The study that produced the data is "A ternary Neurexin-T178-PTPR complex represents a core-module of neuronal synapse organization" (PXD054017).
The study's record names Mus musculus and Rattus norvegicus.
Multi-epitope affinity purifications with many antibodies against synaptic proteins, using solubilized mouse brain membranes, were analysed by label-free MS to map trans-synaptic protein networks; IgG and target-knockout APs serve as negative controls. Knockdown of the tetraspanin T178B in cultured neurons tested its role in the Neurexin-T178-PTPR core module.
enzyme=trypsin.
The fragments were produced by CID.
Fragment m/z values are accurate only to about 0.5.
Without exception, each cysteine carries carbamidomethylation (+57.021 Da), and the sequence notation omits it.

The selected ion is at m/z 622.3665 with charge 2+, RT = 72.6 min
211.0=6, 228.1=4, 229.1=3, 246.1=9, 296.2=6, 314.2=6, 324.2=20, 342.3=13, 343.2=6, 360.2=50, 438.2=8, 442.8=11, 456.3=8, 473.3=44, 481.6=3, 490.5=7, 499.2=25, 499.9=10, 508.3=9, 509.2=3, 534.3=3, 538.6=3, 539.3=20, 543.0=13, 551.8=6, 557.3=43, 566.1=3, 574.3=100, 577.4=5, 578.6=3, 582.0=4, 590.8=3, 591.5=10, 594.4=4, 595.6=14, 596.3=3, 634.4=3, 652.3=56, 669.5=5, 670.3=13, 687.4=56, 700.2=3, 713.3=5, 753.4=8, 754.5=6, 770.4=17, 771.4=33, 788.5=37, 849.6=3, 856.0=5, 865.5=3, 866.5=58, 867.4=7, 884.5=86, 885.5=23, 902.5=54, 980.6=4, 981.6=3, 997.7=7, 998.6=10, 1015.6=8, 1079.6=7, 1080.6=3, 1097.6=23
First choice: (fo)-ISLNTLTLNVK (0.85)
Mods: formylation on the N-terminus
Precursor mass error: +0.1 ppm
Observed mass: 1242.718 Da
Order not fixed by the main ion series: none
Fragment ions:
- y_5, 574.3
- b_8, 884.5
- b_8-H2O, 866.5
- b_6-H2O, 652.3
- y_6, 687.4
- y_8, 902.5
- y_3, 360.2
- y_4, 473.3
- b_5, 557.3
- y_7, 788.5
- b_7, 771.4
- b_10, 1097.6
- b_3-H2O, 324.2
- b_5-H2O, 539.3
- y_7-H2O, 770.4
- b_3, 342.3
- b_6, 670.3
- y_10-H2O(2+), 543.0
- y_8-H2O(2+), 442.8
- b_9, 998.6
- y_9(2+), 508.3
- y_2, 246.1
- b_7-H2O, 753.4
- b_4-H2O, 438.2
- y_9, 1015.6
- b_10-H2O, 1079.6
- y_9-H2O, 997.7
- b_2-H2O, 211.0
- a_3, 314.2
- y_10(2+), 551.8
- y_6-H2O, 669.5
- b_9-H2O, 980.6
- y_2-H2O, 228.1